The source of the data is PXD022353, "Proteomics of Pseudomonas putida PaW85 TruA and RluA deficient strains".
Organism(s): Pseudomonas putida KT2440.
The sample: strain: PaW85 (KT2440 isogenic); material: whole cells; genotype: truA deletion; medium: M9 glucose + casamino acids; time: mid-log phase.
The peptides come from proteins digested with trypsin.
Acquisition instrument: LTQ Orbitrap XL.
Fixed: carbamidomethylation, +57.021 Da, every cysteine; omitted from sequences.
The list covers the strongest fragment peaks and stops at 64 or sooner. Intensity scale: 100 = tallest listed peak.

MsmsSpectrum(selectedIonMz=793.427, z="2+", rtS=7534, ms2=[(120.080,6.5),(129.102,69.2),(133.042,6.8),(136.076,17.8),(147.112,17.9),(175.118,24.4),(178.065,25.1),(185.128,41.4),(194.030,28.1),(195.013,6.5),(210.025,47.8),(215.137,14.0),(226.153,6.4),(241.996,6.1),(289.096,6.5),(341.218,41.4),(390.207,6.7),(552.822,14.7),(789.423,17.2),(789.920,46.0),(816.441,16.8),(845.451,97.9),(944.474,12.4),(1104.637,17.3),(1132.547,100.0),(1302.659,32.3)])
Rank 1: ALVGIGMQAQNIQSR, 0.99
Mods: none
Elemental formula: C66H116N22O21S
Matched intensity: 38%
Bond coverage: 8 of 14
Protein: OmpA family protein (PP_4669, Q88DZ9)
Protein positions: 128-142
Organism: Pseudomonas putida
Observed mass: 1584.839 Da
Order taken from the database: A1-L2, G6-M7, A9-I12, Q13-S14
Marked peaks: 175.12 (y1+ +R) | 390.21 (y3+ +QS) | 816.44 (y7+) | 944.47 (y8+ +Q) | 1132.55 (y10+ +GM) | 1302.66 (y12+ +GI) | 185.13 (b2+ +AL) | 341.22 (b4+ +VG)